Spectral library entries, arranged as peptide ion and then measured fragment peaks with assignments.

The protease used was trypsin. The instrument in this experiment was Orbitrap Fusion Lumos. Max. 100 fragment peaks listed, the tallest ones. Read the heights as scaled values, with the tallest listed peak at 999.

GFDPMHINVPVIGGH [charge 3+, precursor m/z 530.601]
136.07	99	?
147.11	177	?
156.08	403	y1
159.09	37	?
169.13	164	int. VP-CO
171.11	32	int. IG
175.12	136	?
177.10	999	a2
178.27	36	?
185.09	34	?
185.13	62	?
185.16	57	?
187.07	38	?
197.13	154	int. VP
199.18	109	?
201.12	88	?
204.13	147	?
205.10	322	b2
213.10	229	y2
215.14	43	?
223.16	83	int. HI-CO
227.18	131	?
228.13	39	int. IN
242.15	49	?
251.15	92	int. HI
260.20	43	?
263.10	66	int. FD
265.12	64	?
270.12	498	y3
272.17	46	?
274.12	43	?
287.17	75	?
288.20	53	?
290.17	184	y6++
302.12	66	b3-H2O
305.18	867	?
311.17	80	int. NVP
320.12	88	b3
337.20	61	?
365.19	58	y4-H2O
366.16	178	int. PMH
367.24	54	?
383.20	661	y4
424.25	61	int. INVP
433.20	44	?
437.24	113	?
464.26	75	int. HINV
479.24	87	int. PMHI
481.18	93	int. DPMH
482.27	159	y5
503.24	137	?
513.27	81	?
513.35	67	?
522.30	61	?
561.31	58	?
574.34	54	?
576.26	77	?
579.32	878	y6
593.29	211	int. PMHIN
594.27	152	?
664.36	75	?
692.35	259	int. PMHINV
708.32	133	?
709.31	68	?
762.35	60	?
792.43	183	y8
798.35	95	b7
807.38	304	?
849.41	86	?
867.42	63	?
884.42	102	?
905.51	153	y9
912.40	177	b8
913.41	104	?
925.99	62	?
1011.46	82	b9
1012.45	98	?
1042.57	296	y10
1270.67	265	y12
Confidence: 0.99

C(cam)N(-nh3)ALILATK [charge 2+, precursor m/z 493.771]
102.05	32	?
104.05	28	?
110.07	125	?
116.02	45	?
120.08	325	?
129.07	30	?
129.10	277	y1-H2O
130.09	104	y1-NH3
136.08	270	?
141.10	59	?
143.12	31	?
147.11	312	y1
155.12	22	?
157.13	62	int. AL-CO
159.09	45	?
169.10	31	?
169.13	54	?
170.06	21	?
171.02	39	?
171.11	32	?
173.09	54	int. AT
173.13	19	?
175.12	125	?
175.24	23	?
178.27	31	?
183.11	34	?
183.15	49	?
185.13	95	int. AL
193.10	102	?
197.13	163	?
199.18	105	int. LI-CO
201.12	69	?
207.11	47	?
211.18	32	?
213.03	67	?
217.13	58	?
223.11	37	?
225.12	32	?
227.18	169	int. LI
228.13	32	?
230.06	35	a2
230.15	111	y2-H2O
235.11	105	?
238.12	35	?
239.17	33	?
244.17	30	?
245.13	34	?
248.16	460	y2
251.10	73	?
258.05	432	b2
258.14	25	?
260.20	67	?
262.14	27	?
268.16	26	?
284.07	208	?
286.18	48	?
294.15	57	?
294.18	33	?
298.21	90	int. ALI
301.10	274	a3
301.19	49	y3-H2O
310.21	110	?
312.16	43	?
319.20	460	y3
329.09	828	b3
332.19	55	?
340.26	52	int. LIL
364.16	37	?
365.18	53	?
381.19	59	?
381.24	35	?
387.20	50	?
388.21	30	?
397.15	326	?
399.26	56	int. ILAT
402.25	121	?
414.18	140	a4
414.27	67	y4-H2O
419.24	36	?
422.24	42	?
425.15	56	b4-NH3
432.28	837	y4
442.17	255	b4
451.19	30	?
458.26	46	?
527.36	47	y5-H2O
533.29	168	?
535.29	96	?
536.28	45	?
545.37	999	y5
556.27	33	?
564.26	32	?
629.40	49	?
649.38	35	?
658.45	345	y6
668.33	44	b6
729.48	48	y7
742.47	47	?
765.39	55	?
766.37	43	?
Confidence: 0.90

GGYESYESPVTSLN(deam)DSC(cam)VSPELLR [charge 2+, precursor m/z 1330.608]
169.13	48	int. PV-CO
175.12	120	y1
197.13	42	int. PV
207.11	47	?
214.12	109	?
223.11	79	int. SY-CO
226.12	94	?
229.09	52	?
235.11	57	?
240.10	74	?
243.14	40	?
246.18	47	?
251.10	82	int. SY
257.12	81	?
278.11	46	b3
293.11	58	int. YE
298.18	47	int. PVT
304.13	50	?
317.22	69	?
322.14	51	?
336.12	154	?
344.12	41	?
350.14	92	int. GYE
354.18	118	?
367.20	49	?
368.16	76	?
378.13	44	?
380.14	75	int. YES
401.29	95	y3
405.14	63	?
407.15	48	b4
427.22	37	?
449.17	55	?
451.19	51	?
458.16	44	?
467.18	55	?
468.22	41	?
476.17	58	b5-H2O
480.28	151	?
494.19	70	b5
525.20	42	?
534.18	57	?
569.30	92	?
578.21	37	?
589.26	39	?
605.22	63	?
610.36	43	?
614.24	60	?
624.26	38	?
627.27	40	?
627.38	316	y5
630.27	39	?
631.27	91	?
634.28	37	?
638.33	38	?
648.28	42	?
709.35	62	?
714.41	312	y6
728.32	73	?
742.27	39	?
745.31	50	?
746.33	48	?
759.30	37	?
806.34	40	?
813.49	60	y7
817.37	59	?
823.40	83	?
824.39	52	?
837.31	40	?
839.32	39	?
856.35	78	?
898.40	45	?
904.38	40	?
970.45	96	?
974.49	43	?
984.41	43	?
1001.43	52	?
1030.50	41	?
1060.54	771	y9
1084.49	103	?
1158.55	46	y10-NH3
1175.56	854	y10
1198.54	200	?
1200.54	63	?
1273.58	131	y22++
1290.60	827	y11
1313.61	43	?
1403.68	256	y12
1412.63	64	?
1413.66	49	?
1490.70	366	y13
1575.72	78	?
1591.75	471	y14
1691.83	66	?
1770.86	63	y16-NH3
1787.86	295	?
1788.88	999	?
1790.84	73	?
1873.91	146	?
1874.90	236	y17
Confidence: 0.99

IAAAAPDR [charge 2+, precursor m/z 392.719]
86.09	549	?
102.05	31	?
110.07	129	?
112.09	51	imm(R-NH3)
113.07	19	?
115.09	79	int. AA-CO
116.07	19	?
120.08	176	?
129.07	63	?
129.10	321	?
130.09	146	?
133.04	33	?
136.08	128	?
141.10	23	int. AP-CO
143.08	114	int. AA
147.11	237	?
150.03	34	?
157.13	384	a2
158.09	65	y1-NH3
167.08	23	?
169.10	41	int. AP
173.13	27	?
175.12	562	y1
185.13	342	b2
191.08	19	?
191.12	23	?
194.10	30	?
195.08	35	?
211.14	31	?
212.10	24	?
213.09	69	int. PD
214.12	92	int. AAA
217.13	22	?
230.11	49	?
240.10	29	?
244.17	21	?
246.18	22	?
247.14	34	?
256.17	71	b3
257.16	20	?
265.12	21	?
272.14	20	y2-H2O
272.17	33	?
273.12	64	y2-NH3
276.17	18	?
285.16	23	int. AAAA
286.15	17	?
290.15	16	y2
291.11	27	?
293.11	50	?
294.18	95	?
295.15	13	?
296.20	15	?
297.04	77	?
307.14	49	?
327.17	62	?
341.15	21	?
345.17	18	?
345.22	15	?
352.16	21	?
353.15	15	?
364.15	64	?
365.22	37	?
367.14	13	?
370.17	478	y3-NH3
378.20	17	?
387.20	286	y3
398.20	17	?
415.14	25	?
432.16	39	?
435.27	32	?
437.29	128	?
441.21	96	y4-NH3
457.25	53	?
458.24	338	y4
475.22	22	?
476.25	16	?
489.33	34	?
494.26	25	?
507.26	13	?
512.25	19	y5-NH3
522.23	15	?
529.27	406	y5
555.36	55	?
558.29	15	?
573.26	37	?
583.28	33	y6-NH3
600.31	999	y6
625.27	16	?
628.27	35	?
654.32	21	y7-NH3
657.32	68	?
668.28	21	?
671.35	851	y7
718.37	33	?
744.38	21	?
745.36	21	?
762.39	400	?
784.38	213	?
785.46	93	?
Confidence: 0.99

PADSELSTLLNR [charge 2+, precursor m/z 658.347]
120.08	422	?
127.09	93	?
129.10	362	?
130.09	116	?
136.08	314	?
141.10	322	a2
143.12	84	?
147.11	263	?
155.08	121	?
159.09	333	?
159.11	81	?
167.08	185	?
169.10	243	b2
175.12	194	y1
181.10	126	?
183.15	97	?
185.09	408	?
201.12	108	?
212.10	155	?
213.09	121	?
218.15	142	?
226.12	236	?
228.13	96	?
233.09	304	?
240.10	110	?
242.15	114	?
258.11	93	?
261.09	111	?
270.11	79	?
272.17	97	?
274.12	244	?
280.17	97	?
284.12	301	b3
288.12	75	?
289.16	65	y2
301.19	71	?
311.15	154	?
312.10	56	?
330.11	99	?
330.17	54	?
336.16	58	?
341.22	62	int. LLN
353.15	67	b4-H2O
354.17	158	?
381.21	127	?
383.19	64	?
387.15	74	?
401.20	64	?
423.19	60	?
433.17	57	?
437.29	201	?
451.18	101	?
469.28	283	?
472.29	65	?
482.19	70	b5-H2O
482.26	199	?
488.20	127	?
491.24	201	?
498.18	63	?
500.19	77	b5
515.33	71	y4
516.19	62	?
522.22	54	?
545.23	66	?
595.32	68	?
597.28	145	?
598.32	92	?
612.81	81	?
613.30	84	?
616.37	182	y5
627.82	75	?
628.31	71	?
642.83	63	?
668.32	754	?
678.32	116	?
682.32	71	?
686.34	54	?
703.41	678	y6
720.37	76	?
775.42	61	?
781.41	584	?
815.52	71	?
816.49	566	y7
904.42	65	?
908.49	238	?
921.45	77	?
926.53	68	?
927.52	77	y8-H2O
945.53	225	y8
967.48	171	?
1032.56	426	y9
1036.58	70	?
1054.50	226	?
1055.52	208	?
1129.59	78	y10-H2O
1130.57	117	y10-NH3
1132.59	139	?
1147.59	999	y10
1200.61	70	y11-H2O
1218.62	727	y11
Confidence: 0.99